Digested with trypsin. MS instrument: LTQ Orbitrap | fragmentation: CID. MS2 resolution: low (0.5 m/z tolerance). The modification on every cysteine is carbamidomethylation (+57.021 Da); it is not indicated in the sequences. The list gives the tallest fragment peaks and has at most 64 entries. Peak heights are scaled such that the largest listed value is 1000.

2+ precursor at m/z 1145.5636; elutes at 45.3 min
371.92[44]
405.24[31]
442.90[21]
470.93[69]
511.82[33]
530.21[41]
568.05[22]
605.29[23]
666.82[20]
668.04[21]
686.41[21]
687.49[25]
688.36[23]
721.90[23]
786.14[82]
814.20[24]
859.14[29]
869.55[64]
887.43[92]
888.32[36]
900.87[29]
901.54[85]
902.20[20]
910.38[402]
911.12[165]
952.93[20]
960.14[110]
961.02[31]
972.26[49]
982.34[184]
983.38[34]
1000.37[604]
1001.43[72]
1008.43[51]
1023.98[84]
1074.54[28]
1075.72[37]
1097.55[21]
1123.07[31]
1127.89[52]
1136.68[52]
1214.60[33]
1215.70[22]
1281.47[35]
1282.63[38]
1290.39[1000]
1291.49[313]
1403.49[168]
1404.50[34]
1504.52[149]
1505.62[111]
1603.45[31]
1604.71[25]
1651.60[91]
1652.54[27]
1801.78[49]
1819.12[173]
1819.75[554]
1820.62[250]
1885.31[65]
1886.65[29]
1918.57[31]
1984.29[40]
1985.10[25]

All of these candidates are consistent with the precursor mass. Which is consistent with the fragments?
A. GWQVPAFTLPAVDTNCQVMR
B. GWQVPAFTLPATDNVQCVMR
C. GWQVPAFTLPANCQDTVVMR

The peptide is GWQVPAFTLPANCQDTVVMR (C). Matches (b and y ions) = 18 for A, 18 for B and 21 for C.

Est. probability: 0.99
Marked peaks:
371.92 b3
405.24 y3
470.93 b4
568.05 b5
605.29 y5
786.14 b7
887.43 b8
888.32 b8 iso1
901.54 y16-H2O²⁺
910.38 y16²⁺
960.14 y17²⁺
972.26 a9
982.34 b9-H2O
1000.37 b9
1001.43 b9 iso1
1008.43 y8
1023.98 y18²⁺
1097.55 b10
1282.63 b12
1290.39 y11
1291.49 y11 iso1
1403.49 y12
1404.50 y12 iso1
1504.52 y13
1505.62 y13 iso1
1651.60 y14
1652.54 y14 iso1
1801.78 y16-H2O
1819.75 y16
1820.62 y16 iso1